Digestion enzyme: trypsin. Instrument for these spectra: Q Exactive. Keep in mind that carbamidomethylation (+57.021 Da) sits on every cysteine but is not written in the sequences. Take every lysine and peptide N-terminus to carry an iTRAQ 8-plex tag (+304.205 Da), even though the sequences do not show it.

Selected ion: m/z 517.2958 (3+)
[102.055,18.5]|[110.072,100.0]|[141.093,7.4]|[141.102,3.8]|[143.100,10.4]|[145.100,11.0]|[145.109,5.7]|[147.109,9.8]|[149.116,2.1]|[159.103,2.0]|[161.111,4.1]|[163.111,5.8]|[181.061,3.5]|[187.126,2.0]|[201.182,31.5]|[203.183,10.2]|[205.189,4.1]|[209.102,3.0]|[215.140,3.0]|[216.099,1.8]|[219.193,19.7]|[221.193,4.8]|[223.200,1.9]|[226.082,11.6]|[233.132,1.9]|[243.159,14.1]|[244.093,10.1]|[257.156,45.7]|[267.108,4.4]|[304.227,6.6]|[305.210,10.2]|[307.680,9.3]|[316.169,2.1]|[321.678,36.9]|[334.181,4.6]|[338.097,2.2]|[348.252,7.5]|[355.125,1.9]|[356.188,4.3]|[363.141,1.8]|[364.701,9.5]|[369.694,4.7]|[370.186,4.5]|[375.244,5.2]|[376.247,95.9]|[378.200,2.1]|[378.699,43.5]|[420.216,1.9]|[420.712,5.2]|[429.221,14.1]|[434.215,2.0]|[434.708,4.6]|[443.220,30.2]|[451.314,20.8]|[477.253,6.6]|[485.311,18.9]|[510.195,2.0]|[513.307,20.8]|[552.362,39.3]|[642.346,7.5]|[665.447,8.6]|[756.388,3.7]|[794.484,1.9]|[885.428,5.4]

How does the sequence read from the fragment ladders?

Charge 3+ and m/z 517.2958 put the neutral mass of the precursor at 1548.866 Da.

Starting from water plus a proton (19.018), the y series reads from the C-terminus:
y1 451.314: +432.296 = K(+304.21)
y2 552.362: +101.048 = T
y3 665.447: +113.085 = L/I
y4 794.484: +129.037 = E
From the end of the y ladder to the whole peptide (MH+): 755.39 = an unassigned stretch

b ladder from the N-terminus, baseline proton = 1.007:
b1 376.247: +375.240 = A with the terminal +304.21
b2 513.307: +137.060 = H
b3 642.346: +129.039 = E
b4 756.388: +114.042 = N
b5 885.428: +129.040 = E
Interval from the last b ion to the full peptide (MH+ less H2O): 646.43 = an unassigned stretch

The peptide in the match is AHENEITK, at 1548.872 Da by calculation. These steps cannot tell L from I.

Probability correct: 0.99
Fragment annotation:
102.055,imm E
110.072,imm H
215.140,internal-IT
226.082,internal-EN-H2O
244.093,internal-EN
257.156,b2²⁺
267.108,internal-HE
305.210,cleaved tag
321.678,b3²⁺
348.252,a1
369.694,b4-H2O²⁺
370.186,b4-NH3²⁺
376.247,b1
378.699,b4²⁺
434.215,b5-H2O²⁺
434.708,b5-NH3²⁺
443.220,b5²⁺
451.314,y1
485.311,a2
513.307,b2
552.362,y2
642.346,b3
665.447,y3
756.388,b4
794.484,y4
885.428,b5